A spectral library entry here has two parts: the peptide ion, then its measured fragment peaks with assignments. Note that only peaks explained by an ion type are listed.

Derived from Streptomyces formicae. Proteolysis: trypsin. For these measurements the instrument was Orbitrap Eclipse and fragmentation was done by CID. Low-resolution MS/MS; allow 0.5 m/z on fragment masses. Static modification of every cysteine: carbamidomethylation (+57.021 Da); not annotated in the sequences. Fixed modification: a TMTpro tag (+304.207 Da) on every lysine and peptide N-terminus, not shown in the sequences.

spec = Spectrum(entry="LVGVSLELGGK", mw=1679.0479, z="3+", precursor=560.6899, peaks=[(339.7,4,"y4++"),(418.3,3,"b1+"),(428.2,11,"b6-H2O++"),(437.2,11,"b6++"),(451.3,23,"y1+"),(452.2,4,"y1+ M+1"),(501.8,100,"b7++"),(508.3,53,"y2+"),(509.3,8,"y2+ M+1"),(549.3,4,"b8-H2O++"),(565.4,29,"y3+"),(566.3,5,"y3+ M+1"),(586.8,64,"b9++"),(615.4,18,"b10++"),(673.4,11,"b4+"),(678.4,8,"y4+"),(760.4,5,"b5+"),(873.6,5,"b6+"),(1002.6,12,"b7+"),(1003.6,5,"b7+ M+1")])
Confidence: 99%

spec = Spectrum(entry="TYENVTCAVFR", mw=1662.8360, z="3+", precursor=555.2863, peaks=[(322.2,31,"y2+"),(377.1,36,"y6++"),(421.2,73,"y3+"),(422.2,26,"y3+ M+1"),(456.2,90,"b5++"),(507.2,61,"b6++"),(549.4,39,"parent-H2O+++"),(652.2,44,"y5+"),(671.8,27,"b9++"),(753.4,100,"y6+"),(812.4,48,"b4+"),(813.4,25,"b4+ M+1"),(949.5,24,"y8-NH3+")])
Confidence: 99%

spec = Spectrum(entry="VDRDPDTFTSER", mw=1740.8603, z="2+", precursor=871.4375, peaks=[(491.3,6,"a2+"),(492.2,5,"y4+"),(519.3,12,"b2+"),(612.3,14,"y10++"),(675.3,6,"b3+"),(740.4,71,"y6+"),(741.3,6,"y6+ M+1"),(772.5,3,"b4-H2O+"),(773.4,7,"b4-NH3+"),(790.5,95,"b4+"),(791.4,7,"b4+ M+1"),(862.5,22,"parent-H2O++"),(934.4,8,"y8-H2O+"),(952.5,100,"y8+"),(953.4,11,"y8+ M+1"),(1002.6,64,"b6+"),(1003.5,7,"b6+ M+1"),(1049.4,5,"y9-H2O+"),(1067.4,5,"y9+"),(1206.6,3,"y10-NH3+"),(1223.5,10,"y10+"),(1567.7,14,"b11+")])
Confidence: 99%

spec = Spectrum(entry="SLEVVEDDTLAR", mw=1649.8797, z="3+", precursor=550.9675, peaks=[(246.1,25,"y2+"),(359.2,26,"y3+"),(416.8,100,"b5++"),(459.6,27,"y8++"),(477.3,53,"a2+"),(481.3,46,"b6++"),(634.3,27,"b3+"),(646.8,21,"b9++"),(690.4,44,"y6+"),(694.4,22,"b10-H2O++"),(703.3,22,"b10++"),(733.4,69,"b4+"),(738.9,24,"b11++"),(819.4,62,"y7+"),(943.5,33,"b6-H2O+")])
Confidence: 99%